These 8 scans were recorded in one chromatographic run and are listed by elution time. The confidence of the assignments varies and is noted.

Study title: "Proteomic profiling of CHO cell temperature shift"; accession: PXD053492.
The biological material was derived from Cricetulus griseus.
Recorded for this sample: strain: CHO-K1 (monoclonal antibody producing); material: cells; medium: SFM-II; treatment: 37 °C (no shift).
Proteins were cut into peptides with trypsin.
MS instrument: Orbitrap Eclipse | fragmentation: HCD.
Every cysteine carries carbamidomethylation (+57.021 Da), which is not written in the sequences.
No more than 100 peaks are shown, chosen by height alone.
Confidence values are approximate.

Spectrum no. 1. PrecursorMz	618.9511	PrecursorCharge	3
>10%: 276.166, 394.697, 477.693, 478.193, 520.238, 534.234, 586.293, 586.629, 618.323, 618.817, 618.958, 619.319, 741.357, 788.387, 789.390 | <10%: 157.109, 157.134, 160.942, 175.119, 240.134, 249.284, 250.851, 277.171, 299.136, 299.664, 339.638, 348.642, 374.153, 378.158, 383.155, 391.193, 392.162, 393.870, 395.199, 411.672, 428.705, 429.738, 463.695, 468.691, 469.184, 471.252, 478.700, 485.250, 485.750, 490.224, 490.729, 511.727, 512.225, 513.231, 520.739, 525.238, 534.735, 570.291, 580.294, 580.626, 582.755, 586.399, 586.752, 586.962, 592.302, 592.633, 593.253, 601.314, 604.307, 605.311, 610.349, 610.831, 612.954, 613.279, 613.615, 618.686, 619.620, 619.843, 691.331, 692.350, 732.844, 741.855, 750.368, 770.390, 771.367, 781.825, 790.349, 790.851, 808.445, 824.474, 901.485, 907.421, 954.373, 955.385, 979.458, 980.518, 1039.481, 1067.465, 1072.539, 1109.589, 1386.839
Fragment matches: b2(2+) (157.11); y1 (175.12); y2 (276.17); y2 M+1 (277.17); PSN internal (299.14); b5-H2O(2+) (339.64); b5(2+) (348.64); b6-H2O(2+) (383.16); y3 (391.19); b6(2+) (392.16); y7(2+) (394.70); y7(2+) M+1 (395.20); b7-H2O(2+) (411.67); b8-H3PO4(2+) (428.71); b8-H2O(2+) (468.69); b8-NH3(2+) (469.18); b8(2+) (477.69); b8(2+) M+1 (478.19); b9-H3PO4(2+) (485.25); b9-H3PO4(2+) M+1 (485.75); PSNVD internal (513.23); b9-H2O(2+) (525.24); b9(2+) (534.23); b9(2+) M+1 (534.74); y11(2+) (580.29); b10(2+) (582.76); p-H3PO4(3+) (586.29); p-H3PO4(3+) M+1 (586.63); p-H3PO4(3+) M+2 (586.96); y5 (604.31); y5 M+1 (605.31); p-H2O(3+) (612.95); p-NH3(3+) (613.28); p-NH3(3+) M+1 (613.62); y6 (691.33); b13(2+) (732.84); b14-H3PO4(2+) (741.36); b14-H3PO4(2+) M+1 (741.86); y7-H2O (770.39); y7-NH3 (771.37); b14-NH3(2+) (781.83); y7 (788.39); y7 M+1 (789.39); b14(2+) (790.35); b14(2+) M+1 (790.85); y8 (901.49); b8 (954.37); b8 M+1 (955.39); b9 (1067.47); y10 (1072.54)
Likeliest peptide: RRS(ph)ESSGNLPSNVDTR, 0.50 or RRSES(ph)SGNLPSNVDTR, 0.35 or RRSESS(ph)GNLPSNVDTR, 0.10
Precursor neutral mass: 1853.831 Da

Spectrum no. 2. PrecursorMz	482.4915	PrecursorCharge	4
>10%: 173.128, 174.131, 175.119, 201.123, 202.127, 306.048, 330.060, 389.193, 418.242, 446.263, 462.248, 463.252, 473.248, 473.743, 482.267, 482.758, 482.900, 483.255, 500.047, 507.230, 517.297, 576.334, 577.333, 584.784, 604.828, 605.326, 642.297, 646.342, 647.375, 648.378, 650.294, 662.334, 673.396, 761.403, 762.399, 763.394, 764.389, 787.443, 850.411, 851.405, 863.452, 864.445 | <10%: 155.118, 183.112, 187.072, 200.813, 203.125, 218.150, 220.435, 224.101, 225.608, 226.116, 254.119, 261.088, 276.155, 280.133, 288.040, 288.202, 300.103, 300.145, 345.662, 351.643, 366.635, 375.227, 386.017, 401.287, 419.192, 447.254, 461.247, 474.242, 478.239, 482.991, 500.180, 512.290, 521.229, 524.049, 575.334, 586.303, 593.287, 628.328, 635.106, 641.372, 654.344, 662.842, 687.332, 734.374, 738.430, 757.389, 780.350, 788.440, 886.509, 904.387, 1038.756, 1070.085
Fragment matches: y1 (175.12); b4(2+) (225.61); b5(2+) (254.12); y2 (288.20); b7-NH3(2+) (351.64); y3 (401.29); p-NH3(4+) (478.24); b5 (507.23); y9(2+) (512.29); b11(2+) (521.23); y12(2+) (604.83); y12(2+) M+1 (605.33); y13(2+) (662.33); y6 (673.40); y7 (787.44); y7 M+1 (788.44); y8 (886.51); b10 (904.39)
Likeliest peptide: PTHNGPDGGAHVNGSQIIR, 0.99
Bonds covered: 11 of 18 | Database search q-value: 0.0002 | Precursor neutral mass: 1925.937 Da

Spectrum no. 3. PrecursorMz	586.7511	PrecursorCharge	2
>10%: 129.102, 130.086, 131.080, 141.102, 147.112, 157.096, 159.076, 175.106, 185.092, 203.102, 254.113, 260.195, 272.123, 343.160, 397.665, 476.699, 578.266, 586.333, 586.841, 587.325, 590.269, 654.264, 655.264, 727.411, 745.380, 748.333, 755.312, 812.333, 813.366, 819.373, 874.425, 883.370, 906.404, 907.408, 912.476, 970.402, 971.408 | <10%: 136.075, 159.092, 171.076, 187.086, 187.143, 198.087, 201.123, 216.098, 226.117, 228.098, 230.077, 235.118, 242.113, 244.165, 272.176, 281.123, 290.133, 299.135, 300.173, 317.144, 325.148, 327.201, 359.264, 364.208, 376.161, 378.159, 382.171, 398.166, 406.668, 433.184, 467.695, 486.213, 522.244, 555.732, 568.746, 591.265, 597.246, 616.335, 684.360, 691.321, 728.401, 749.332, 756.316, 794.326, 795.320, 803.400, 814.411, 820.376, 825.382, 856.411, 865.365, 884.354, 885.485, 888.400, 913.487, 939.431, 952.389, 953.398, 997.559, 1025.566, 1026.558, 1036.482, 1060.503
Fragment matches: SA-CO internal (131.08); SA internal (159.08); imm. W (159.09); a2 (175.11); b2-H2O (185.09); SAG-H2O internal (198.09); b2 (203.10); SAG internal (216.10); b3-H2O (272.12); b3 (290.13); TSAG internal (317.14); b4-H2O (343.16); y2-NH3 (376.16); y6(2+) (378.16); y7-H2O(2+) (397.67); y7-H2O(2+) M+1 (398.17); y7(2+) (406.67); y8-H2O(2+) (433.18); y9-H2O(2+) (476.70); y5-CH4SO (590.27); y4 (597.25); y5 (654.26); y5 M+1 (655.26); y7-CH4SO (748.33); y7-CH4SO M+1 (749.33); y6 (755.31); y6 M+1 (756.32); y7-H2O (794.33); y7 (812.33); y8-CH4SO (819.37); y8-CH4SO M+1 (820.38); y8-H2O (865.37); y8 (883.37); y9-CH4SO (906.40); y9-CH4SO M+1 (907.41); y9-H2O (952.39); y9-H2O M+1 (953.40); y9 (970.40); y9 M+1 (971.41)
Likeliest peptide: TTSAGTGGM(ox)W(diox)R, 0.90
Bonds covered: 6 of 10 | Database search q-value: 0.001 | Precursor neutral mass: 1171.488 Da

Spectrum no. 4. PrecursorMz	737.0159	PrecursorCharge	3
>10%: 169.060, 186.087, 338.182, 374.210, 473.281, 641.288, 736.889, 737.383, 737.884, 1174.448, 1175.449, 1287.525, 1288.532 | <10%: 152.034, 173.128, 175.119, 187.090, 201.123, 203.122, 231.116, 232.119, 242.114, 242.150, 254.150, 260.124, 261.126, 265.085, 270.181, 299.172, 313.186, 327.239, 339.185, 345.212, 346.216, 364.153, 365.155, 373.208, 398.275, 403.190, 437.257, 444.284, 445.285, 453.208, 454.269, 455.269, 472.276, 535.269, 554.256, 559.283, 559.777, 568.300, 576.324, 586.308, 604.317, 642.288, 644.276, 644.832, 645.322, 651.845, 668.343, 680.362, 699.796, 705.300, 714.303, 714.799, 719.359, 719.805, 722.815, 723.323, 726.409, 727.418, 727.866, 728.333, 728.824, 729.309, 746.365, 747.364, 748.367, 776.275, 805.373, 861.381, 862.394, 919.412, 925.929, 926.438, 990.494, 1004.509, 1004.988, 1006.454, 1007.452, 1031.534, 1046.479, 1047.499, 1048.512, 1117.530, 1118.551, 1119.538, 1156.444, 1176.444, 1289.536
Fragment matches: a2 (173.13); b2 (201.12); y8(2+) (403.19); b12(2+) (645.32); y15-H2O(2+) (746.37); y8 (805.37); y9 (862.39); y10 (919.41); y11 (1006.45); y11 M+1 (1007.45); y12 (1119.54)
Likeliest peptide: SLSAPQDKDFLSGGPQDGSSSK via the M+1 peak, 0.55
Precursor neutral mass: 2208.026 Da (M+1 peak)

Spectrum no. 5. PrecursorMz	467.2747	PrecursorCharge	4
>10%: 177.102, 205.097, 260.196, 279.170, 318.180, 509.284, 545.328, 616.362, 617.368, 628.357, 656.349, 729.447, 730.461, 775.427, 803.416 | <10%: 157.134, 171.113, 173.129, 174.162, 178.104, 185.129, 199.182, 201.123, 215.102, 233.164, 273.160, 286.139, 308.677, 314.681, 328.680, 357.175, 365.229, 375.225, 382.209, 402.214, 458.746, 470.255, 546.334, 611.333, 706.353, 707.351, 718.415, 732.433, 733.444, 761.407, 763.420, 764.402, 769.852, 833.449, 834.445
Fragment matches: y2 (260.20); GID internal (286.14); GFI internal (318.18); AGID internal (357.18); y7(2+) (365.23); y3 (375.23); y5 (545.33); y5 M+1 (546.33); y6 (616.36); y6 M+1 (617.37); y7 (729.45)
Likeliest peptide: HQVQLLGRGFIAGIDLK via the M+1 peak, 0.75
Precursor neutral mass: 1865.070 Da (M+1 peak)

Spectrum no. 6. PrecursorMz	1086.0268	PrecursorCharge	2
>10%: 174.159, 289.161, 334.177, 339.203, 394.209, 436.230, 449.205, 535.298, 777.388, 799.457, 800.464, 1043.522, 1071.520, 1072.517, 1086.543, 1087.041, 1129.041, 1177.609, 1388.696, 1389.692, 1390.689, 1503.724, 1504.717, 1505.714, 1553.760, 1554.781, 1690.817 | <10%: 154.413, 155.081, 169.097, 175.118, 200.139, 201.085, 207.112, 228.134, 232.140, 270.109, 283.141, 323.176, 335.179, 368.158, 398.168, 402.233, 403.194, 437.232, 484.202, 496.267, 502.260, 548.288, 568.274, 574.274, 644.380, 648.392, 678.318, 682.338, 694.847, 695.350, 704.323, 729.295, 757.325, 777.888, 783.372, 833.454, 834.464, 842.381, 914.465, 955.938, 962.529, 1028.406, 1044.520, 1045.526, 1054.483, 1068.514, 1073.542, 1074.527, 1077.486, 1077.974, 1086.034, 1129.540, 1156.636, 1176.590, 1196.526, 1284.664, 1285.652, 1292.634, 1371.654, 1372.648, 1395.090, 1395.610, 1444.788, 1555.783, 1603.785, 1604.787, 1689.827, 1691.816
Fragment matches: y1 (175.12); y2 (289.16); b3 (334.18); b3 M+1 (335.18); y3 (436.23); y3 M+1 (437.23); FSVD internal (449.21); y4 (535.30); b5 (568.27); y5 (648.39); y12(2+) (695.35); y7 (834.46); y8 (962.53); y9-NH3 (1073.54); p(2+) (1086.03); y10 (1177.61); y11 (1292.63); y12-H2O (1371.65); y12-H2O M+1 (1372.65); y12 (1389.69); y12 M+1 (1390.69); y13 (1504.72); y13 M+1 (1505.71); y14 (1603.79); y14 M+1 (1604.79); y15 (1690.82); y15 M+1 (1691.82)
Likeliest peptide: LGYFSVDPDSQQGQ(deam)LVFNR, 0.60 or LGYFSVDPDSQQ(deam)GQLVFNR, 0.25 or LGYFSVDPDSQ(deam)QGQLVFNR, 0.10
Precursor neutral mass: 2170.039 Da

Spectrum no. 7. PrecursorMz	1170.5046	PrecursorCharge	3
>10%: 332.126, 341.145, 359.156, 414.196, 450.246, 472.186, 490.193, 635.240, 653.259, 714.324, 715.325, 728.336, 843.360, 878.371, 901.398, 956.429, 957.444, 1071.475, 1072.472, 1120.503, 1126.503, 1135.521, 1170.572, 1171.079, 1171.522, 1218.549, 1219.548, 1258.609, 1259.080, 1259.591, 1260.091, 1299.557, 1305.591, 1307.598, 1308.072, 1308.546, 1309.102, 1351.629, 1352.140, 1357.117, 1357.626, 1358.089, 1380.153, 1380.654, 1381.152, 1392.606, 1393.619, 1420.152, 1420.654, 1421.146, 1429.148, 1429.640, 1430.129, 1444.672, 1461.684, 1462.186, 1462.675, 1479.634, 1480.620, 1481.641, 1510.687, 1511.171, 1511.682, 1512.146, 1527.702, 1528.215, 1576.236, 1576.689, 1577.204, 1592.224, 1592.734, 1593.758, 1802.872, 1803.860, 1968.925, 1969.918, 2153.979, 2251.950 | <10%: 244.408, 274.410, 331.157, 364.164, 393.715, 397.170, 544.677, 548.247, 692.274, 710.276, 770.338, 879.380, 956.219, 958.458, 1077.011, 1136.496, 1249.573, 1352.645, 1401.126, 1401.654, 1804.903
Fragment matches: AEM internal (332.13); b4-H2O (341.15); b4 (359.16); PEH internal (364.16); y3 (450.25); b5-H2O (472.19); b5 (490.19); y4-NH3 (548.25); b6-H2O (635.24); b6 (653.26); b7-H2O (692.27); b7 (710.28); y5 (728.34); y6 (843.36); b9-H2O (878.37); b9-H2O M+1 (879.38); y7 (956.43); y8 (1071.48); y8 M+1 (1072.47); y19-H3PO4(2+) (1077.01); y9 (1218.55); y9 M+1 (1219.55); y22-H3PO4(2+) (1258.61); y10 (1305.59); y22(2+) (1307.60); y24-H3PO4(2+) (1351.63); y24-H3PO4(2+) M+1 (1352.14); y24-H3PO4(2+) M+2 (1352.65); y23(2+) (1357.12); y23(2+) M+1 (1357.63); y25-H3PO4(2+) (1380.15); y25-H3PO4(2+) M+1 (1380.65); y25-H3PO4(2+) M+2 (1381.15); y11 (1392.61); y11 M+1 (1393.62); y25-H2O(2+) (1420.15); y25-H2O(2+) M+1 (1420.65); y25-H2O(2+) M+2 (1421.15); y25(2+) (1429.15); y25(2+) M+1 (1429.64); y26-H3PO4(2+) (1461.68); y26-H3PO4(2+) M+1 (1462.19); y26-H3PO4(2+) M+2 (1462.68); y12 (1479.63); b28-H3PO4(2+) (1481.64); y26(2+) (1510.69); y15 (1802.87); y17-H3PO4 (1968.93); y17-H3PO4 M+1 (1969.92); y18 (2153.98)
Likeliest peptide: SAAEMYGSVPEHPSPS(ph)PLLSSSFDLDYDFQR, 0.50 or SAAEMYGSVPEHPS(ph)PSPLLSSSFDLDYDFQR, 0.45
Precursor neutral mass: 3508.492 Da

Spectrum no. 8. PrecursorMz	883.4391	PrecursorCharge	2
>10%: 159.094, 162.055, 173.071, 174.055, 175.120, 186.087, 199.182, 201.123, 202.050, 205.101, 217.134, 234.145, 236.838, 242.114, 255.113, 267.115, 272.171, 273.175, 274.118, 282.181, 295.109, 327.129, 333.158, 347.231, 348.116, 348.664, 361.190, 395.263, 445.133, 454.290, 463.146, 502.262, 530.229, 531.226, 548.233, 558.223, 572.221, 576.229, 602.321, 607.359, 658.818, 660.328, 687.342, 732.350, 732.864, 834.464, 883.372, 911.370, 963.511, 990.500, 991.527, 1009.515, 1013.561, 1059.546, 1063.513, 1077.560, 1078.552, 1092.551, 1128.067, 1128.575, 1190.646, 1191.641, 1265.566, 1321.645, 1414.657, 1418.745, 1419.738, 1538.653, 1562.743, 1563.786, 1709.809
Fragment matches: imm. W (159.09); y2 (234.15); y3 (347.23); b2 (348.12); b3-H2O (445.13); b3 (463.15); a4 (548.23); b4-H2O (558.22); b4 (576.23); y5 (607.36); y7 (834.46); y8 (963.51); y9-CH4SO (1013.56); y9-H2O (1059.55); y9 (1077.56); y10 (1190.65); y10 M+1 (1191.64); y12 (1418.75); y12 M+1 (1419.74)
Likeliest peptide: EW(diox)DLLNENIM(ox)LLSK, 0.90
Bonds covered: 9 of 13 | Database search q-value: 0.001 | Precursor neutral mass: 1764.864 Da